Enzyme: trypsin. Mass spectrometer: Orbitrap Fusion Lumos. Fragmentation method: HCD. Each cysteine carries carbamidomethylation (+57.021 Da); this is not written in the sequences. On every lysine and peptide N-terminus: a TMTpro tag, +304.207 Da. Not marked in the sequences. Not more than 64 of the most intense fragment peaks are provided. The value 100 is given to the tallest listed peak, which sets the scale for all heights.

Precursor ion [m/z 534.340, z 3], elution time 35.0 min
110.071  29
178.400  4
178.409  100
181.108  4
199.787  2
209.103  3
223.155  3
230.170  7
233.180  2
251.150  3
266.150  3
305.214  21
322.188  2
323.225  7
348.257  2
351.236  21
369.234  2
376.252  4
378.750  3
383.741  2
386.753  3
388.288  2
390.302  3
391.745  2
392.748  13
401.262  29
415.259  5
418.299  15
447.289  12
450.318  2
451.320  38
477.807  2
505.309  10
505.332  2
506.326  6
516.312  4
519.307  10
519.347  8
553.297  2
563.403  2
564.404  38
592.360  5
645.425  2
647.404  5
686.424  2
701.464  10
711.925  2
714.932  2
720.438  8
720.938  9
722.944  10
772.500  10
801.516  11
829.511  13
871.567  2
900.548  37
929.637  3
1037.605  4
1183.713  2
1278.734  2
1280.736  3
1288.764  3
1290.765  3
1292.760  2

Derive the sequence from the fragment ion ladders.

A neutral mass of 1599.998 Da follows from the precursor at m/z 534.340 with charge 3+.

Stepping through the y ions from the C-terminus, beginning from water plus a proton (19.018):
y1 451.320: +432.302 = K(+304.21)
y2 564.404: +113.084 = L/I
y3 701.464: +137.060 = H
y4 772.500: +71.036 = A
y5 871.567: +99.067 = V
y? 1183.713: +312.146 = a gap, left open
MH+ - last y ion: 417.29 = L/I with the terminal +304.21

b ions read from the N-terminal end; the starting point is a proton (1.007):
b1 418.299: +417.292 = L/I with the terminal +304.21
b2 519.347: +101.048 = T
b3 647.404: +128.057 = Q
b? 829.511: +182.107 = a gap, left open
b? 900.548: +71.037 = A
b? 1037.605: +137.057 = H
How far from the last b ion to MH+ minus water? 545.39 = a mass that would fit K(+304.21) + L/I

Between the cleavages of b 647.404 and y 871.567, by the precursor mass: 83.04 = T(-18.01)

Sequence matched: LTQT[Dehydrated]VAHLK (theoretical mass 1599.996 Da). The ladders do not distinguish L from I.

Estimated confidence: 90%
Fragment matches: 451.320 y1, 564.404 y2, 701.464 y3, 351.236 y3(2+), 772.500 y4, 386.753 y4(2+), 871.567 y5, 477.807 y6(2+), 1183.713 y8, 592.360 y8(2+), 418.299 b1, 519.347 b2, 647.404 b3, 829.511 b5, 900.548 b6, 1037.605 b7, 519.307 b7(2+), 390.302 a1, 801.516 a5, 181.108 internal AH-28, 209.103 internal AH, 223.155 internal HL-28, 251.150 internal HL, 322.188 internal AHL, 110.071 H immonium, 305.214 intact tag